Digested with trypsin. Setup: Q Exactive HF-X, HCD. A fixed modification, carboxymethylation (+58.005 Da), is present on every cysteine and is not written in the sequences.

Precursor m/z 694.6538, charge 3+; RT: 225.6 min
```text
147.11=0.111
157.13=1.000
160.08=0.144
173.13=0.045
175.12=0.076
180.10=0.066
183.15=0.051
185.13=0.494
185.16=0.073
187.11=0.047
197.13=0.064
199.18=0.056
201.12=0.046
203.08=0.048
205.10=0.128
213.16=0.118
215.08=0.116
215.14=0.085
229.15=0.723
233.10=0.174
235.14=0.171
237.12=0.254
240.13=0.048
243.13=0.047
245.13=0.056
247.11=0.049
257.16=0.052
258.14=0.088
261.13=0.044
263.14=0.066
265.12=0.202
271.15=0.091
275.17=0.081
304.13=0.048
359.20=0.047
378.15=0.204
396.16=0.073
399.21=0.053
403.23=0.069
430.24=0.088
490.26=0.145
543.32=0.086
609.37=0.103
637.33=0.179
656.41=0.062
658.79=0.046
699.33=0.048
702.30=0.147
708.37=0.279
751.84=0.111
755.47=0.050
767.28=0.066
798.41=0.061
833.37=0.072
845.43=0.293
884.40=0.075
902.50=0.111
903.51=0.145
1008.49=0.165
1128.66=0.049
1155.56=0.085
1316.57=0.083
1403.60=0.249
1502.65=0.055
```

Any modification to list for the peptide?
No, nothing to report.

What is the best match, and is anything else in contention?
AIMTYVSCFYHAFSGAQK
Probability correct: 0.99

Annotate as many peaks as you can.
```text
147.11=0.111 y1
157.13=1.000 a2
160.08=0.144 none
173.13=0.045 none
175.12=0.076 none
180.10=0.066 none
183.15=0.051 none
185.13=0.494 b2
185.16=0.073 none
187.11=0.047 int. VS
197.13=0.064 none
199.18=0.056 none
201.12=0.046 none
203.08=0.048 none
205.10=0.128 int. MT-CO
213.16=0.118 none
215.08=0.116 int. MT-H2O
215.14=0.085 none
229.15=0.723 none
233.10=0.174 int. MT
235.14=0.171 int. YV-CO
237.12=0.254 y5-NH3^2
240.13=0.048 none
243.13=0.047 none
245.13=0.056 none
247.11=0.049 int. TY-H2O
257.16=0.052 y2-H2O
258.14=0.088 y2-NH3
261.13=0.044 none
263.14=0.066 int. YV
265.12=0.202 int. TY
271.15=0.091 none
275.17=0.081 y2
304.13=0.048 none
359.20=0.047 none
378.15=0.204 none
396.16=0.073 none
399.21=0.053 b4-H2O
403.23=0.069 none
430.24=0.088 none
490.26=0.145 y5
543.32=0.086 none
609.37=0.103 none
637.33=0.179 y6
656.41=0.062 none
658.79=0.046 y11^2
699.33=0.048 none
702.30=0.147 y12^2
708.37=0.279 y7
751.84=0.111 y13^2
755.47=0.050 none
767.28=0.066 none
798.41=0.061 none
833.37=0.072 y14^2
845.43=0.293 y8
884.40=0.075 none
902.50=0.111 none
903.51=0.145 none
1008.49=0.165 y9
1128.66=0.049 none
1155.56=0.085 y10
1316.57=0.083 y11
1403.60=0.249 y12
1502.65=0.055 none
```